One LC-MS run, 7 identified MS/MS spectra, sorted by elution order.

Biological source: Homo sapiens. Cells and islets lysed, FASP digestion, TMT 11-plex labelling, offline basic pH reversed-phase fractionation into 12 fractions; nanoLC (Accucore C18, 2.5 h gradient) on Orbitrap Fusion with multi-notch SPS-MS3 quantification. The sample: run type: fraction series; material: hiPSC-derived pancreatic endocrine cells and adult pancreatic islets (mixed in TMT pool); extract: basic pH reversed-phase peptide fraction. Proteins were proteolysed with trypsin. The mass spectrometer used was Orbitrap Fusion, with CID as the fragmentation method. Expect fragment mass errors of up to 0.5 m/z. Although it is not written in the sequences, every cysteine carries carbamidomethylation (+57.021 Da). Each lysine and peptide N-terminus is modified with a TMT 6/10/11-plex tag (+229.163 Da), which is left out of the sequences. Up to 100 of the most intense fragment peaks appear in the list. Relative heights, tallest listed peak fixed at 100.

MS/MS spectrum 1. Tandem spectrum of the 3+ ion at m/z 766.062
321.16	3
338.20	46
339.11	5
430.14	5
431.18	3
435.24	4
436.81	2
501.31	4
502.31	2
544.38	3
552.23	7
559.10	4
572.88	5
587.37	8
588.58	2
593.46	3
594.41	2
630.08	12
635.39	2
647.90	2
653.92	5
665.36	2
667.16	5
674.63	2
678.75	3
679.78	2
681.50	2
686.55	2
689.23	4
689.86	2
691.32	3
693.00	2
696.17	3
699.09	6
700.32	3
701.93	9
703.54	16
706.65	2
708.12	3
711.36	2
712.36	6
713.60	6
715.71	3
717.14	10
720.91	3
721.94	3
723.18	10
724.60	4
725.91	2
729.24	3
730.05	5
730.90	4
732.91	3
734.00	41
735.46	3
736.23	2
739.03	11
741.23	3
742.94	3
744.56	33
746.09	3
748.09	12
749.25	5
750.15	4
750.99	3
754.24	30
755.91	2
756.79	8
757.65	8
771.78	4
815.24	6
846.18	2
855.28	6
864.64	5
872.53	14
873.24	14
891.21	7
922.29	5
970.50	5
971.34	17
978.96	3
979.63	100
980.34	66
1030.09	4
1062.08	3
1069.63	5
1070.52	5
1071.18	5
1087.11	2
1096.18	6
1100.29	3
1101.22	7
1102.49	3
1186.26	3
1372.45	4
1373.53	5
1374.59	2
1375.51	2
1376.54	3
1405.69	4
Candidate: KPSTSGQNFHSDVDYR 99%
Monoisotopic mass: 2295.1650 Da; Share of listed intensity explained: 36%; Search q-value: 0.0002; Organism: Homo sapiens
Identified fragments:
321.16,y2-NH3
338.20,y2
552.23,y4
587.37,b1
630.08,b8²⁺
667.16,y5
703.54,b9²⁺
754.24,y6
872.53,b4
873.24,b12²⁺ or y7-H2O
971.34,b14-H2O²⁺ or b14-NH3²⁺
979.63,b14²⁺
1405.69,b9

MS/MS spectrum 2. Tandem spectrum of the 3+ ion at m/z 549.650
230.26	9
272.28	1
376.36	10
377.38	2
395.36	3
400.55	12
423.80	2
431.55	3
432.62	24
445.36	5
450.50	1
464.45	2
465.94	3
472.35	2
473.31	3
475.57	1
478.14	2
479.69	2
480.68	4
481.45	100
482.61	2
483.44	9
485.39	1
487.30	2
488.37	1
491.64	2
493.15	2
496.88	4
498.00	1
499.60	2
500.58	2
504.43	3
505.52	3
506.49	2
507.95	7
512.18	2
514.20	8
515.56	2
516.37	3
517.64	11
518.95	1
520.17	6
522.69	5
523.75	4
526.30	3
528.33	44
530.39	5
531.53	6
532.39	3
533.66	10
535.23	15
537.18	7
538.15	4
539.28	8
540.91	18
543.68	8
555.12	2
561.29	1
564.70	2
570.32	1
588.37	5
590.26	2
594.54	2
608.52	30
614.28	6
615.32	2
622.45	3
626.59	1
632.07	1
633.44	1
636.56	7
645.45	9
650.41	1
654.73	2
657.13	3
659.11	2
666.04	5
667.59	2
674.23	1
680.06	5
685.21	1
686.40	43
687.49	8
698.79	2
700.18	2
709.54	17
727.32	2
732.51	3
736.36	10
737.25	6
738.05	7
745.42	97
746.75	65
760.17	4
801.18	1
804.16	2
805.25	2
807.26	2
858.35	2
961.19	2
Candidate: SDKGDFYK 99%
Monoisotopic mass: 1645.9284 Da; Share of listed intensity explained: 29%; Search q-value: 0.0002; Organism: Homo sapiens
Identified fragments:
376.36,y1
377.38,y1+i
423.80,b4²⁺
481.45,b5²⁺
539.28,y2
543.68,prec-H2O³⁺
608.52,y6²⁺
636.56,b7²⁺
666.04,y7²⁺
686.40,y3
687.49,y3+i
858.35,y5

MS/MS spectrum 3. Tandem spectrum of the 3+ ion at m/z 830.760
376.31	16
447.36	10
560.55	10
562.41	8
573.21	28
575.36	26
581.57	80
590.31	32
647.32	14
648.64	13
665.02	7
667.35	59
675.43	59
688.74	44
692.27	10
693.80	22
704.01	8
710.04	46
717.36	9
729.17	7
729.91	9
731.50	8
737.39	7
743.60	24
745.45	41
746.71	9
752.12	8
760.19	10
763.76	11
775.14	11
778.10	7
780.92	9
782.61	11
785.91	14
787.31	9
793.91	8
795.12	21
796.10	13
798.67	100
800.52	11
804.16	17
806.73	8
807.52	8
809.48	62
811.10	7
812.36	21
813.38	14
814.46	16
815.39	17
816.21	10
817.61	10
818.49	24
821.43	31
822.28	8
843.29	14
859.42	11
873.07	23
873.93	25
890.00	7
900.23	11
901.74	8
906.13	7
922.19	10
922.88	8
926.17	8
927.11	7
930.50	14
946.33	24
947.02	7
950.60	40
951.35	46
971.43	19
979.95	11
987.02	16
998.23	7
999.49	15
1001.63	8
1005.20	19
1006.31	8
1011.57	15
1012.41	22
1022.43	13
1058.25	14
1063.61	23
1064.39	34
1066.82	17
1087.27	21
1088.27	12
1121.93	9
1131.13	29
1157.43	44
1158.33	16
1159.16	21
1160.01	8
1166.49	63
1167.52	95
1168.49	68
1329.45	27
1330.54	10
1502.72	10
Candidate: SGSEGPVGAGEGDRMEGIGAAK 99%
Monoisotopic mass: 2489.2586 Da; Share of listed intensity explained: 27%; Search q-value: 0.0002; Organism: Homo sapiens
Identified fragments:
376.31,y1
447.36,y2
575.36,y4
581.57,y9²⁺
590.31,b4
647.32,b5
667.35,y11²⁺
743.60,b14²⁺
745.45,y6
815.39,a7 or y15-H2O²⁺
843.29,b7
922.88,y17²⁺
951.35,y18²⁺
971.43,b9
987.02,b19²⁺
1022.43,b20²⁺
1058.25,b21²⁺
1157.43,b11
1158.33,b11+i
1329.45,b13
1330.54,b13+i

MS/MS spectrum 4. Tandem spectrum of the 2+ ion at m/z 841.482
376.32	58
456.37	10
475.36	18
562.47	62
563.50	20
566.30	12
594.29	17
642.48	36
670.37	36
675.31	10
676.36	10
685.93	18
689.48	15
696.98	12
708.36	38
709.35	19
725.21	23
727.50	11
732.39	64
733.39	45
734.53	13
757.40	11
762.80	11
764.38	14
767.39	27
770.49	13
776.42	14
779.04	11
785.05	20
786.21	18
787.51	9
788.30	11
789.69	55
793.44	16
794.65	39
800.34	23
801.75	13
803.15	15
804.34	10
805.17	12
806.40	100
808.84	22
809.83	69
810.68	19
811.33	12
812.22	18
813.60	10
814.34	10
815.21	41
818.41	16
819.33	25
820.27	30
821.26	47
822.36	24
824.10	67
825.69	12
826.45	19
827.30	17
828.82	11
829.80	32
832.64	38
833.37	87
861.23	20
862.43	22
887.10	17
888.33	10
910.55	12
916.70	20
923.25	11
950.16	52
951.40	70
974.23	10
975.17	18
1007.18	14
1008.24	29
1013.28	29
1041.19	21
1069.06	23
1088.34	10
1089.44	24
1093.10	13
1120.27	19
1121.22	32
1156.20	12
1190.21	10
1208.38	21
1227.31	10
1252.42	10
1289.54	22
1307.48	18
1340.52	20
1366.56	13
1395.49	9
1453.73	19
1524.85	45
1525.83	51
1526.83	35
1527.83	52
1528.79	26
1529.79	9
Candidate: SNYNLEGISVK 99%
Monoisotopic mass: 1680.9452 Da; Share of listed intensity explained: 18%; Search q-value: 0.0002; Organism: Homo sapiens
Identified fragments:
376.32,y1
475.36,y2
562.47,y3
563.50,y3+i
566.30,a3
594.29,b3
675.31,y4
708.36,b4
709.35,b4+i
732.39,y5
821.26,b5
822.36,b5+i
832.64,prec-H2O²⁺
1289.54,b10-NH3

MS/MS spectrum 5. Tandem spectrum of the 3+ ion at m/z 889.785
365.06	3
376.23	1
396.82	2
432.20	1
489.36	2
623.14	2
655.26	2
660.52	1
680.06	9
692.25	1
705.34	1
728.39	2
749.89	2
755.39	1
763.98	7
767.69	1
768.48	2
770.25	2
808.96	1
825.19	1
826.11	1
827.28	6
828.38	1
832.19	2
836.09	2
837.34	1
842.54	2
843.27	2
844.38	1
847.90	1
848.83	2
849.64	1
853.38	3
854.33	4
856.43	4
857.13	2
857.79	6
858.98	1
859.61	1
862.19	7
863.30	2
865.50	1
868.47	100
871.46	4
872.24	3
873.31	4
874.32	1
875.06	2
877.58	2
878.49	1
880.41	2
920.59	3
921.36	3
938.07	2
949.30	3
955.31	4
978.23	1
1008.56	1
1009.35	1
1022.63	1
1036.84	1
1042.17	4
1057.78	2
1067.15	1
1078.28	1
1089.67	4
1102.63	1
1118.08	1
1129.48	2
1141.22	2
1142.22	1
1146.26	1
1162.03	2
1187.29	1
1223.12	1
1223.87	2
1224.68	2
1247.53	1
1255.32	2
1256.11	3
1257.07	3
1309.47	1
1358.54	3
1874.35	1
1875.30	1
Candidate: KGCGYYGNPAWQGFCSK 99%
Monoisotopic mass: 2666.3342 Da; Share of listed intensity explained: 15%; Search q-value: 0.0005; Organism: Homo sapiens
Identified fragments:
623.14,y3
655.26,y9²⁺
680.06,b8²⁺
763.98,b10²⁺
827.28,y5
828.38,y5+i
857.13,b11²⁺
921.36,b12²⁺
949.30,b13²⁺
955.31,y6
1358.54,b8

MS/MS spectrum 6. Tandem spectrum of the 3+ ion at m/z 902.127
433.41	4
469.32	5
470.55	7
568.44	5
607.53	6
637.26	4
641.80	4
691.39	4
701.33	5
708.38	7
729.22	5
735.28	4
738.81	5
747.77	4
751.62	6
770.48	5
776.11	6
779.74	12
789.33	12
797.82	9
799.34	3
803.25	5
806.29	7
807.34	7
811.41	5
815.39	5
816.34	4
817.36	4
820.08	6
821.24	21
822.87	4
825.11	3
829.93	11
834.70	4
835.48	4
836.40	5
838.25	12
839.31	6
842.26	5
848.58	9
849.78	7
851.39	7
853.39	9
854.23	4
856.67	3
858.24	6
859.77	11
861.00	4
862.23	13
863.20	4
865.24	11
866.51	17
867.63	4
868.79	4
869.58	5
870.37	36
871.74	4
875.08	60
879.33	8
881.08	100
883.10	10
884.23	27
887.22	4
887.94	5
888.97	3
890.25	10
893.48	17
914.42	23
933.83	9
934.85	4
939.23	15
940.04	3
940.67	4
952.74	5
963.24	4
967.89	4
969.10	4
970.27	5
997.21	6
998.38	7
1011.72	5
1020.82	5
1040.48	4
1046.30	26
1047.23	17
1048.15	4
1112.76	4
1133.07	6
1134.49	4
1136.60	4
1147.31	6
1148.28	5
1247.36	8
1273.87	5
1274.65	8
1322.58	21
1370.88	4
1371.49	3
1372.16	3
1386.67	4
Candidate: EQTLHTPVM(+15.99)M(+15.99)QTPQLTSTIMR 99%
Monoisotopic mass: 2703.3597 Da; Share of listed intensity explained: 16%; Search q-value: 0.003; Organism: Homo sapiens
Identified fragments:
701.33,b4
779.74,b11²⁺
821.24,y7
829.93,b12²⁺
838.25,b5
839.31,b5+i
883.10,y15²⁺
939.23,b6
940.04,b6+i
1046.30,y9
1047.23,y9+i

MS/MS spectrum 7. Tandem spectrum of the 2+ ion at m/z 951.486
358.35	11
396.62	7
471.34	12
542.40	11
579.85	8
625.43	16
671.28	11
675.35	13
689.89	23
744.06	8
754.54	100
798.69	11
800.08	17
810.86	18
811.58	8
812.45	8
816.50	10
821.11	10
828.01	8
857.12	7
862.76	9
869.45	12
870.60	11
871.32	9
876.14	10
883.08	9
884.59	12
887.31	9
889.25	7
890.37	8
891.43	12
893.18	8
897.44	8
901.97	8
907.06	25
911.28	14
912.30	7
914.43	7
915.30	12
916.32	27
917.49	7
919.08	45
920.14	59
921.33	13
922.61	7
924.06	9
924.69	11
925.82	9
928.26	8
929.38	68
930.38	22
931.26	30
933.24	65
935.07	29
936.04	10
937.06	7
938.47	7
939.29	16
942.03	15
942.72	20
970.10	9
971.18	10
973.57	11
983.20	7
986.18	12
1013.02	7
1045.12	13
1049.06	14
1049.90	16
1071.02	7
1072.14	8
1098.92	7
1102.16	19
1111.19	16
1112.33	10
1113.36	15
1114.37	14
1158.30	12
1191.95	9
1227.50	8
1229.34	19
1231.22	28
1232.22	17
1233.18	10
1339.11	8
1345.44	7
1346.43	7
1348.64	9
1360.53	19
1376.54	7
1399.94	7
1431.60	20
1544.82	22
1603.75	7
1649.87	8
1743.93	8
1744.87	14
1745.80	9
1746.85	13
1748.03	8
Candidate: QLAEEMNIAFYTSR 99%
Monoisotopic mass: 1900.9556 Da; Share of listed intensity explained: 17%; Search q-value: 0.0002; Organism: Homo sapiens
Identified fragments:
671.28,b4
744.06,y6
800.08,b5
857.12,y7
914.43,b6-NH3
931.26,b6
971.18,y8
1045.12,b7
1102.16,y9
1158.30,b8
1229.34,b9
1231.22,y10
1232.22,y10+i
1360.53,y11
1376.54,b10
1431.60,y12